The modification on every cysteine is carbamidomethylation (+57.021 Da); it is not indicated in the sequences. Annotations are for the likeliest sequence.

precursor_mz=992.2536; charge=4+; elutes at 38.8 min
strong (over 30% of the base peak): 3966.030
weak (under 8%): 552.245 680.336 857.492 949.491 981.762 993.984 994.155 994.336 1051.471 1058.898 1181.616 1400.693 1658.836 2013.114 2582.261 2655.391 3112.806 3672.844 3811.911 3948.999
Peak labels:
- 1181.616: y21^2+
- 3672.844: y32
- 552.245: b4
- 1051.471: b8
- 2582.261: b21
- 3966.030: precursor
Candidate: (carb)-LHEEEIQELQAQIQEQHVQIDVDVSKPDLTAALR, probability 35%; another sequence or form, probability 65%
Measured neutral mass: 3964.985 Da

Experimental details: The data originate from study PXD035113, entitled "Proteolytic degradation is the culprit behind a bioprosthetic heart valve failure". Source species: Homo sapiens. Digest: trypsin. Instrument = maXis.